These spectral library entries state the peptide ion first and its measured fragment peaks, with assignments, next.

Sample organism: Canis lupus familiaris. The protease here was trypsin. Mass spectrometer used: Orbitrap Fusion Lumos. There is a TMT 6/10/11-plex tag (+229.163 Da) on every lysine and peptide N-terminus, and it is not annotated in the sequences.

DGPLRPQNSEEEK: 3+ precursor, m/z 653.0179
(144.35 56);(176.16 88);(192.17 67);(211.60 65);(230.17 567) (cleaved tag);(248.18 166);(273.21 141);(309.09 66);
(331.83 71);(345.20 286) (b1);(352.76 98);(376.28 214) (y1);(384.73 118) (b5^2+);(402.22 225) (b2);(411.76 73);(457.23 85);
(516.23 163);(573.38 310);(612.36 93) (b4);(620.87 84);(626.43 84);(634.36 170) (y3);(662.34 218) (b10^2+);(723.44 97);
(745.40 113) (y4-H2O);(751.43 487) (b5-NH3);(763.40 128) (y4);(791.40 97) (b12^2+);(800.40 163);(846.91 88);(850.44 172) (y5);(864.44 119);
(899.96 453);(964.48 159) (y6);(1009.63 202);(1189.59 236) (y8);(1210.32 82);(1304.36 127);(1383.70 89);(1452.73 168) (b11);
(1455.72 168);(1612.85 874) (y12);(1642.78 203);(1781.90 155);(1799.91 999);(1939.04 95)
Estimated probability: 99%